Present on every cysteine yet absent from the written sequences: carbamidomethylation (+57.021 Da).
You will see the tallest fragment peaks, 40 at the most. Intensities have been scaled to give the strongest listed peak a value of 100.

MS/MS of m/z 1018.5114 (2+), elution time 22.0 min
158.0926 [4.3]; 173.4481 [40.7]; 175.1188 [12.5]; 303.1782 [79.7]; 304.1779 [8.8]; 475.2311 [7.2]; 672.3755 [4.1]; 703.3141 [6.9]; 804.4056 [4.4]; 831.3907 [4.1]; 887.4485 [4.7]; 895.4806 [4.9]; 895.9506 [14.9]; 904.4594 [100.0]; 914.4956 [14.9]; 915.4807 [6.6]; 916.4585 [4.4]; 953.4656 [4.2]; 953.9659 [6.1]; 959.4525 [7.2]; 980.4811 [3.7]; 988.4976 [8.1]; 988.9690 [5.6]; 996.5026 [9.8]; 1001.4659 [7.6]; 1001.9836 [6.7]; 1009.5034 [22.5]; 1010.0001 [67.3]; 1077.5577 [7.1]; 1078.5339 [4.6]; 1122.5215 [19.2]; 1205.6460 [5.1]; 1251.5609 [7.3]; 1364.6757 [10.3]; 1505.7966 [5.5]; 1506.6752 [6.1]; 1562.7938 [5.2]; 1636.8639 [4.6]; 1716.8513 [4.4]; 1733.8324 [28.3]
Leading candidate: IDVTSRLEYKQNNGDAGR - secure
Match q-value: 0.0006
Protein match: Major outer membrane protein (HMPREF0397_1003, D5RCR8)
Fragment matches:
m/z 158.09: y(1)-NH3
m/z 175.12: y(1)
m/z 303.18: y(3)
m/z 475.23: y(5)
m/z 672.38: b(6)
m/z 703.31: y(7)
m/z 804.41: y(14)^2
m/z 895.95: y(16)-NH3^2
m/z 904.46: y(16)^2
m/z 914.50: b(8)
m/z 953.47: y(17)-NH3^2
m/z 953.97: y(17)-NH3^2+i
m/z 959.45: y(9)
m/z 1009.50: parent-H2O^2
m/z 1010.00: parent-NH3^2
m/z 1077.56: b(9)
m/z 1122.52: y(10)
m/z 1205.65: b(10)
m/z 1251.56: y(11)
m/z 1364.68: y(12)
m/z 1716.85: b(15)-NH3
m/z 1733.83: b(15)

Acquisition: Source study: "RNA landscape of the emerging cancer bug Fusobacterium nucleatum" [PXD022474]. The origin of the sample is Fusobacterium nucleatum subsp. nucleatum ATCC 23726. The sample: strain: ATCC 23726. For digestion, trypsin was used. Fragmentation was carried out by HCD, with Orbitrap Fusion as the instrument.